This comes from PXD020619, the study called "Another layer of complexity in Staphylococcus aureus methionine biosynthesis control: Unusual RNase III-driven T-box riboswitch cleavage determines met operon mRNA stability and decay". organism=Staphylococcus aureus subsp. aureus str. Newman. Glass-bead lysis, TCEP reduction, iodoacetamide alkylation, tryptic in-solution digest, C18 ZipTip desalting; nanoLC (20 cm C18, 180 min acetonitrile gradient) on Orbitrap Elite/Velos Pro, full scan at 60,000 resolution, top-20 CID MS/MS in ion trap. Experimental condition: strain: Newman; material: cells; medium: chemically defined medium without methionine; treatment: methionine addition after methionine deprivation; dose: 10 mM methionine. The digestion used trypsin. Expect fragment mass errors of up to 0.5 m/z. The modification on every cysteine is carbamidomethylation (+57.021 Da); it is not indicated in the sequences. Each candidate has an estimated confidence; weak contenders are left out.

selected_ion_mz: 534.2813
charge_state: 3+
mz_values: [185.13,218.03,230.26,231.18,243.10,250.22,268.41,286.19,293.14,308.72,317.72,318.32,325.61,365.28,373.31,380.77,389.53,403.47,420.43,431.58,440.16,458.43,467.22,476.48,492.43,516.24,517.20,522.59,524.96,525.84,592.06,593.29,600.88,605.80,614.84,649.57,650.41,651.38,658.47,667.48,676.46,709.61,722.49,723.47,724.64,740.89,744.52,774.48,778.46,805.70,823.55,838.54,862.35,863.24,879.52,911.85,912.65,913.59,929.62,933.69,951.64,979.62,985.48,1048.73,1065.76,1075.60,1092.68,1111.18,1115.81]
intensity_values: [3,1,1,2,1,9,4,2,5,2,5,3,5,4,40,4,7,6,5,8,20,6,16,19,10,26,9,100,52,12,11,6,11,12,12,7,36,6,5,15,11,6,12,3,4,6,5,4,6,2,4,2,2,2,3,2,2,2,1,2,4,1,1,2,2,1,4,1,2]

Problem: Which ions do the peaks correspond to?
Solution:
| m/z | ion |
|---|---|
| 185.13 | y1 |
| 286.19 | y2 |
| 373.31 | y3 |
| 650.41 | y5 |
| 778.46 | y6 |
| 879.52 | y7 |
| 440.16 | y7(2+) |
| 676.46 | y11(2+) |
| 744.52 | y12(2+) |
| 250.22 | b2 |
| 492.43 | b4 |
| 722.49 | b6 |
| 823.55 | b7 |
| 951.64 | b8 |
| 476.48 | b8(2+) |
| 1065.76 | b9 |
| 614.84 | b10(2+) |
| 658.47 | b11(2+) |
| 380.77 | y6-18(2+) |
| 667.48 | y11-18(2+) |
| 605.80 | b10-18(2+) |
| 651.38 | y5+i |
| 723.47 | b6+i |

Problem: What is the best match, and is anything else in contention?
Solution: IK(+8)LETETQNYSTR(+10)
Match confidence: almost certain

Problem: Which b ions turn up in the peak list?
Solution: b2, b4, b6, b7, b8, b9, b10 and b11.

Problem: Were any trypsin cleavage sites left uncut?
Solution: Missed sites: 0.

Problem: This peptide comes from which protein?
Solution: Transcription termination factor Rho (rho, A0A0H3KHZ8), residues 156 to 168.